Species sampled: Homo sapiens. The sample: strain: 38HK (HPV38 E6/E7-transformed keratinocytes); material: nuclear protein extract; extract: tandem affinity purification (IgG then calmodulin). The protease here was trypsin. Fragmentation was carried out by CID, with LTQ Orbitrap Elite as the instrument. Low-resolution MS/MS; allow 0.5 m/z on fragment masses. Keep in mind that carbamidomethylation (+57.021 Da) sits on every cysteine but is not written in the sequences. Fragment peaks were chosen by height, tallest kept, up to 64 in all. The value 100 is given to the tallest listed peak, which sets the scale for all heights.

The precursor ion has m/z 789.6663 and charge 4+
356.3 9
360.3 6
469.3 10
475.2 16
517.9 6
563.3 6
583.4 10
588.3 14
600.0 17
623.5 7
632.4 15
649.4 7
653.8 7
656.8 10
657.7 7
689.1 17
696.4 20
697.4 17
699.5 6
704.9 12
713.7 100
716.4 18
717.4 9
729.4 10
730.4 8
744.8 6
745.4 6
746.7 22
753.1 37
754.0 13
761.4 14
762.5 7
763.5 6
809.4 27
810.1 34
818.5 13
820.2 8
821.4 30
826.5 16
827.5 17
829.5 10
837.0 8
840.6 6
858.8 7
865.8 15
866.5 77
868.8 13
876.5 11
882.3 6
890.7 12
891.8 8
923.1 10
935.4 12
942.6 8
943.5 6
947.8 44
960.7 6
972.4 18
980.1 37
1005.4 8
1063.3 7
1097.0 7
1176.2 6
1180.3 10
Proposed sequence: NQILNLTTDNANILLQIDNARLAADDFR
Reliability: probable
Chemical formula: C135H223N41O46; Calculated monoisotopic mass: 3154.6371 Da; Intensity explained: 27%; Cleavages seen: 11 of 27; From protein: Keratin, type I cytoskeletal 10 (KRT10, P13645); Location: 208-235; Taxon: Homo sapiens; Measured neutral mass: 3154.636 Da; Order not shown by the fragments: N1-I3, T8-I13, D18-N19, A20-R28
Explained peaks: 356.3 b3, 469.3 b4, 517.9 y9(2+), 583.4 b5, 632.4 y11(2+), 689.1 y12(2+), 696.4 b6, 753.1 y13(2+), 809.4 y14(2+), 826.5 b15(2+), 866.5 y15(2+), 890.7 b16(2+), 1180.3 y21(2+)